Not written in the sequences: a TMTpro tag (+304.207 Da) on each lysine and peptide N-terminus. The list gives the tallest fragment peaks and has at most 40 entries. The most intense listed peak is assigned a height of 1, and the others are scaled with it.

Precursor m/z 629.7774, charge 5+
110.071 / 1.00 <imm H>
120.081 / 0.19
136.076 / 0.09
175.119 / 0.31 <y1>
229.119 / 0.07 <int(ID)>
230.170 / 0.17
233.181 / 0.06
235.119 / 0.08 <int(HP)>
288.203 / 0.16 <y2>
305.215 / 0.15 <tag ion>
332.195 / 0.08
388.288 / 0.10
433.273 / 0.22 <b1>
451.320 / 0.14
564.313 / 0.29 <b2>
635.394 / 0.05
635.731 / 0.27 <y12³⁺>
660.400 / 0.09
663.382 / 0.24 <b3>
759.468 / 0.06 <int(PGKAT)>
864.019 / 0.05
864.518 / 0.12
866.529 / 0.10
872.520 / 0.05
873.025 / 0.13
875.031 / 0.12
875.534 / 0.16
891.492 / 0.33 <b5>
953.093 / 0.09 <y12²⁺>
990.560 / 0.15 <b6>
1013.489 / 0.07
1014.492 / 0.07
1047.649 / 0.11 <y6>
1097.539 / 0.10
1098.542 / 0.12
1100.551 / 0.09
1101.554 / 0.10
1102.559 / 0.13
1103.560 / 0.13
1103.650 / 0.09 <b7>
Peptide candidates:
* QMVIDVLHPGKATVPKTEIR - near certain, 99%
Calculated mass: 3143.8674 Da | Precursor error: -5.3 ppm | Bonds covered: 10 of 19 | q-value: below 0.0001 | Source protein: Small ribosomal subunit protein eS24 (RPS24, P62847) | Residues: 22-41 | Precursor neutral mass: 3143.851 Da | Stretches of unproven order: I4-D5, P9-V14, P15-E18

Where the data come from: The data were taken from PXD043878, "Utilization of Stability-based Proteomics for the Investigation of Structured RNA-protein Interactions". Source organism: Homo sapiens. Sample conditions: strain: LNCaP; material: nuclear lysate. Digestion: trypsin. Fragment spectra were generated by HCD and measured on Orbitrap Exploris 480.